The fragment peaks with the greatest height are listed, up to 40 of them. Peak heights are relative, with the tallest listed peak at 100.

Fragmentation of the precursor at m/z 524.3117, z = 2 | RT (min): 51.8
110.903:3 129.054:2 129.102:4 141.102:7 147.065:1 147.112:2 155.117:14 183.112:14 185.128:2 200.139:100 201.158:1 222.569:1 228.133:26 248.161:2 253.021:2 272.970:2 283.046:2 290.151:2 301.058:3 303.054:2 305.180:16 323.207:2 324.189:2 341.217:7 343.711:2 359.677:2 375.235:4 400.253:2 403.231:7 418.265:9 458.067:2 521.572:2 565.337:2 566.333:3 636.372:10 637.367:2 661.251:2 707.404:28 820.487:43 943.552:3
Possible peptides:
1. NIIAAFIGTK (0.99)
Formula: C49H82N12O13
Monoisotopic mass: 1046.6124 Da
Explained intensity: 78%
Bonds covered: 8 of 9
Protein: Protein FAM76B (FAM76B, Q5HYJ3)
Position in protein: 77-86
Observed mass: 1046.609 Da
Residues whose order the peaks leave open: N1-I2
What each peak is:
* 147.112 = y1
* 248.161 = y2
* 305.180 = y3
* 418.265 = y4
* 565.337 = y5
* 636.372 = y6
* 707.404 = y7
* 820.487 = y8
* 228.133 = b2
* 341.217 = b3
* 129.102 = y1-H2O
* 400.253 = y4-H2O
* 323.207 = b3-H2O
* 324.189 = b3-NH3
* 200.139 = a2
* 185.128 = int(IA)
* 290.151 = int(AAF)
* 403.231 = int(IAAF)

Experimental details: The origin of the sample is Homo sapiens. Fragmentation type: HCD.